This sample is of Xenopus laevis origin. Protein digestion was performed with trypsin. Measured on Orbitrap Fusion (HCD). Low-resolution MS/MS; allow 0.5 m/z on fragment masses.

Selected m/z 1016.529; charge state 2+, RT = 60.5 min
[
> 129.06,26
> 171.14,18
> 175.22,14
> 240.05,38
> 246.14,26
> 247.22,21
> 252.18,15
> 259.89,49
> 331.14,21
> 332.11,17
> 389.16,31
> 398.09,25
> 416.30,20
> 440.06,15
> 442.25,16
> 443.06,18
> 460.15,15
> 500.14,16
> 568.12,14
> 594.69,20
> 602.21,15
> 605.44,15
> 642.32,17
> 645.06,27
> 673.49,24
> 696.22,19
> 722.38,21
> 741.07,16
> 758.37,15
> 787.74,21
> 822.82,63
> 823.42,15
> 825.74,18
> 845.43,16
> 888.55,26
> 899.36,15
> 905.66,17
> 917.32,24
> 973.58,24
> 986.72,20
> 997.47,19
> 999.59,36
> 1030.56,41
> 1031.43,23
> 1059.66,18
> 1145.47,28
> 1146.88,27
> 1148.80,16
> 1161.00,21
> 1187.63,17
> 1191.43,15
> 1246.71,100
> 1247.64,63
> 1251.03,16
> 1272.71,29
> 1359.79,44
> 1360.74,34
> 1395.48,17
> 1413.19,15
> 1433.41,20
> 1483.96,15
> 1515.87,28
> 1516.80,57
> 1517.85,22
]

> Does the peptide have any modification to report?
No.

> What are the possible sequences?
MQEKGVITDILEWKDAR (confidence 0.99)

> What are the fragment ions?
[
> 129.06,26 ?
> 171.14,18 ?
> 175.22,14 y1+
> 240.05,38 ?
> 246.14,26 y2+
> 247.22,21 ?
> 252.18,15 ?
> 259.89,49 b2+
> 331.14,21 ?
> 332.11,17 ?
> 389.16,31 b3+
> 398.09,25 ?
> 416.30,20 ?
> 440.06,15 ?
> 442.25,16 ?
> 443.06,18 ?
> 460.15,15 ?
> 500.14,16 b4-NH3+
> 568.12,14 ?
> 594.69,20 ?
> 602.21,15 ?
> 605.44,15 ?
> 642.32,17 ?
> 645.06,27 ?
> 673.49,24 b6+
> 696.22,19 ?
> 722.38,21 ?
> 741.07,16 ?
> 758.37,15 a7+ or y13++
> 787.74,21 ?
> 822.82,63 y14++
> 823.42,15 ?
> 825.74,18 ?
> 845.43,16 ?
> 888.55,26 ?
> 899.36,15 ?
> 905.66,17 ?
> 917.32,24 y7+
> 973.58,24 ?
> 986.72,20 ?
> 997.47,19 ?
> 999.59,36 ?
> 1030.56,41 y8+
> 1031.43,23 y8+ iso1
> 1059.66,18 ?
> 1145.47,28 y9+
> 1146.88,27 ?
> 1148.80,16 ?
> 1161.00,21 ?
> 1187.63,17 ?
> 1191.43,15 ?
> 1246.71,100 y10+
> 1247.64,63 y10+ iso1
> 1251.03,16 ?
> 1272.71,29 ?
> 1359.79,44 y11+
> 1360.74,34 y11+ iso1
> 1395.48,17 ?
> 1413.19,15 ?
> 1433.41,20 ?
> 1483.96,15 ?
> 1515.87,28 y13+
> 1516.80,57 ?
> 1517.85,22 ?
]

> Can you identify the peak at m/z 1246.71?
The ion observed at m/z 1246.71 is y10+. It represents the last 10 residues (TDILEWKDAR), charge 1+.

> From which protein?
acetyl-CoA carboxylase (LOC108715603, A0A1L8HZX3), residues 2275 to 2291.

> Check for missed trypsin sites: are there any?
The peptide has 2, after K4 and K14.

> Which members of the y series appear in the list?
y1, y2, y7, y8, y9, y10, y11, y13 and y14.